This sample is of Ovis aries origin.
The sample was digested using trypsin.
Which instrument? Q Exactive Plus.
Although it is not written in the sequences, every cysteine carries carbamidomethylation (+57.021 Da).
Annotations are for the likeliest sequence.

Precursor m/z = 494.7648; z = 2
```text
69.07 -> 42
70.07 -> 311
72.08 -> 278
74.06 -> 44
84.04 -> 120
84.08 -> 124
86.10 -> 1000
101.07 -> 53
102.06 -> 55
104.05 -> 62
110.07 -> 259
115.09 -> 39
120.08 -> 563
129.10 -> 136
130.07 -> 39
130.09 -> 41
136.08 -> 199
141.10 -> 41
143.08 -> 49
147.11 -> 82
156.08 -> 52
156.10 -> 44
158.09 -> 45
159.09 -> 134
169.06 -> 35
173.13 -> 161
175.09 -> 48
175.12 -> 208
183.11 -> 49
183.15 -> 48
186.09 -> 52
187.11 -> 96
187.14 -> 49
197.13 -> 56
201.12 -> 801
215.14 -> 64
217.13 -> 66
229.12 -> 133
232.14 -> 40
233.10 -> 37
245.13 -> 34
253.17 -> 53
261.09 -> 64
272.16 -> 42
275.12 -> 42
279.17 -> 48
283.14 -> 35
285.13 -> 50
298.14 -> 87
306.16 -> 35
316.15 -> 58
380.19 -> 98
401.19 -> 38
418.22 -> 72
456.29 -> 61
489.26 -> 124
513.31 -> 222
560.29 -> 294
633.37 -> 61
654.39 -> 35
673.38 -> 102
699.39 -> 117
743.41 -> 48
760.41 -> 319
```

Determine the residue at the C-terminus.
Arginine [R].

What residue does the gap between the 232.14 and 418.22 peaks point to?
The gap is 186.08, which matches tryptophan (W), residue mass 186.08.

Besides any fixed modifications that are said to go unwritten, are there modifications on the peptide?
No.

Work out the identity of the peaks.
175.12 -> y1 +R, 232.14 -> y2 +G, 418.22 -> y3 +W, 489.26 -> y4 +A, 245.13 -> y4^2+, 560.29 -> y5 +A, 673.38 -> y6 +L, 760.41 -> y7 +S, 229.12 -> b2 +DI, 316.15 -> b3 +S, 158.09 -> y1-NH3, 401.19 -> y3-NH3, 298.14 -> b3-H2O, 201.12 -> a2, 115.09 -> internal-AA-CO, 143.08 -> internal-AA, 272.16 -> internal-SLA, 86.10 -> imm L/I, 159.09 -> imm W

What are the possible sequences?
DISLAAWGR
Chance of being right: 99%

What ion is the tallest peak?
The identity of the m/z 86.10 peak is imm L/I: the immonium ion of leucine or isoleucine.

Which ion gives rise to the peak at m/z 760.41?
m/z 760.41 is y7: the last 7 residues (SLAAWGR), charge 1+.

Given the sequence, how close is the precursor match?
The m/z should be 494.7642 in theory, so the error is +1.3 ppm.